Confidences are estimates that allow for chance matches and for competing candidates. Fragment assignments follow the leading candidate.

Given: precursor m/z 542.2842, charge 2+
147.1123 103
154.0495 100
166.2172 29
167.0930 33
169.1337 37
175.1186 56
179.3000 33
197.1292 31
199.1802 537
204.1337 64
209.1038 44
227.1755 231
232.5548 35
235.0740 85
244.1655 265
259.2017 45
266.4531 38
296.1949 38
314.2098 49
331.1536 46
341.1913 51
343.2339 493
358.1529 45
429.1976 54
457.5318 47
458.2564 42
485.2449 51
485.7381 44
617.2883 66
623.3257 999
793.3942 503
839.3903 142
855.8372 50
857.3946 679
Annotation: 147.1123 is y1; 199.1802 is a2; 204.1337 is y2; 209.1038 is AH internal; 227.1755 is b2; 235.0740 is SM(+15.99) internal; 296.1949 is b3-18; 314.2098 is b3; 341.1913 is y3; 429.1976 is y8^2; 485.7381 is y9^2; 623.3257 is y6; 793.3942 is y8-64; 839.3903 is y8-18; 857.3946 is y8
First choice: LISM(+15.99)PNAHGK
Confidence in the match: 99%
Chemical formula: C46H78N14O14S
Theoretical neutral mass: 1082.5543 Da
Precursor error: -0.4 ppm
Intensity explained: 70%
From protein: Serine/threonine-protein kinase/endoribonuclease IRE1 (ERN1, O75460)
Precursor neutral mass: 1082.554 Da
Specificity: one end was not made by the enzyme
Residues whose order the peaks leave open: P5-A7

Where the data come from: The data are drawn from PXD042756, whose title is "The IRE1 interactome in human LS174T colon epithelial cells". organism=Homo sapiens. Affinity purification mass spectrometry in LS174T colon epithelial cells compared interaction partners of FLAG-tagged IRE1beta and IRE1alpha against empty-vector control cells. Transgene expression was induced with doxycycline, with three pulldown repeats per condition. Sample details: strain: LS174T; material: colon epithelial cell line. Proteolytic enzyme: trypsin. Instrument: Q Exactive. These are deconvoluted peaks, so an ion of higher charge, the precursor included, can appear at its 1+ m/z.